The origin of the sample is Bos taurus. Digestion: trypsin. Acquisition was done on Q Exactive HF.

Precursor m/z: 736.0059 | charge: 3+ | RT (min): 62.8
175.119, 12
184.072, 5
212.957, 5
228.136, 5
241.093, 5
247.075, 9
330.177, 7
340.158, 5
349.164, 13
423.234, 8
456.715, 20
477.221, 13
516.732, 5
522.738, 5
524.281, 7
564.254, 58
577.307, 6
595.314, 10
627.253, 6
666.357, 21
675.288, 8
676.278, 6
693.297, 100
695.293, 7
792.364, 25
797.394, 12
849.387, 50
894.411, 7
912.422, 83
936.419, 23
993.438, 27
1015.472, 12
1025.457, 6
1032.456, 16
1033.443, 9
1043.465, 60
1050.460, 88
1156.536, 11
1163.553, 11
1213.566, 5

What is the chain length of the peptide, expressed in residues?
21 residues long.

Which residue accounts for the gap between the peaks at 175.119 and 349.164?
With a residue mass of 174.046, cysteine (C) with propionamide matches the gap of 174.045.

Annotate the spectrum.
y1 +R 175.12 | y2 +C[Propionamide] 349.16 | y3 +Q 477.22 | y4 +S 564.25 | y5 +E 693.30 | y6 +V 792.36 | y7 +G 849.39 | y8 +S 936.42 | y9 +G 993.44 | y10 +G 1050.46 | y11 +L 1163.55 | b4 423.23 | b5 +T 524.28 | b6 +A 595.31 | b7 +A 666.36 | b8 +M 797.39 | b9 +D 912.42 | b9²⁺ 456.72 | b10 +M 1043.47 | b11 +L 1156.54 | b12 +G 1213.57 | y5-H2O 675.29 | y10-H2O 1032.46 | y10-NH3 1033.44 | y10-H2O²⁺ 516.73 | b6-H2O 577.31 | b9-H2O 894.41 | b10-H2O 1025.46 | a10 1015.47 | int LGG 228.14 | int MD 247.08

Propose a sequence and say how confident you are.
TAIHTAAMDMLGGSGVESQC[Propionamide]R 99%

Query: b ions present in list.
b4, b5, b6, b7, b8, b9, b10, b11 and b12.

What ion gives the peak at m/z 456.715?
m/z 456.715 is due to b9²⁺, that is, the first 9 residues (TAIHTAAMD), charge 2+.

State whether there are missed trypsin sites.
None were missed.